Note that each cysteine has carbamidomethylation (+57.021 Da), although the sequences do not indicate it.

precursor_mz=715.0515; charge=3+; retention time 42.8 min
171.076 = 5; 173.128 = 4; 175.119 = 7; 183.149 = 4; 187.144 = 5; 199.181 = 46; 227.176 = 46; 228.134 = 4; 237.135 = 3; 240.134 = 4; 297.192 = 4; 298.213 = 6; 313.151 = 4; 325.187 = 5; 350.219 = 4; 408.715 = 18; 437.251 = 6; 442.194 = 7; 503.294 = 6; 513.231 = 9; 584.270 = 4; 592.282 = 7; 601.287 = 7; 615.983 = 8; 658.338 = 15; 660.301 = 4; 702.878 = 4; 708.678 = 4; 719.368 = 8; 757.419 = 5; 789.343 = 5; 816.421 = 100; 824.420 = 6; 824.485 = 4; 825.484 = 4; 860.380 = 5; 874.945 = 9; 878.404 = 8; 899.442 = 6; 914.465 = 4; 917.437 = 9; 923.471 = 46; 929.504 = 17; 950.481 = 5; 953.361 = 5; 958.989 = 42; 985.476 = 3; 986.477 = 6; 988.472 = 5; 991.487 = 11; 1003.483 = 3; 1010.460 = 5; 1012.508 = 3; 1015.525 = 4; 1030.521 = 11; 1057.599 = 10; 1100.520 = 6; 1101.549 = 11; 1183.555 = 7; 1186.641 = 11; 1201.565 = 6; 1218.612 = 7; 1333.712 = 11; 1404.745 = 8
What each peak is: y1 = 175.119; a2 = 199.181; b2 = 227.176; int. LN = 228.134; b3 = 298.213; int. PTN = 313.151; y7^2+ = 408.715; int. PTNE = 442.194; y4 = 503.294; int. PTNEA = 513.231; y16^3+ = 615.983; int. PTNEAF = 660.301; y12^2+ = 702.878; y6 = 719.368; y7 = 816.421; y14^2+ = 824.420; y15^2+ = 874.945; y16-H2O^2+ = 914.465; y16^2+ = 923.471; y8 = 929.504; y17-NH3^2+ = 950.481; y17^2+ = 958.989; y18^2+ = 1015.525; y9 = 1057.599; y10 = 1186.641; y11 = 1333.712; y12 = 1404.745
Plausible peptides:
1) LLAPTNEAFEKIPSETLNR: 0.99
Theoretical neutral mass: 2142.1321 Da; Matched intensity: 68%; Source protein: Transforming growth factor-beta-induced protein ig-h3 (TGFBI, Q15582); Residues: 277-295; Taxon: Homo sapiens; Termini: one end was not made by the enzyme; Order taken from the database: N6-E7, S14-E15, T16-N18

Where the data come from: Sample origin: Homo sapiens. The study characterizes the extracellular matrix of primary liver cancers (hepatocellular carcinoma and cholangiocarcinoma) by decellularizing tumor and adjacent liver tissue and profiling the matrix proteome, alongside mechanical testing. Tumor and adjacent non-tumor matrix scaffolds from patients were analyzed by label-free proteomics, some with repeat injections. enzyme=trypsin. The instrument in this experiment was Orbitrap Fusion Lumos; ions were fragmented by HCD.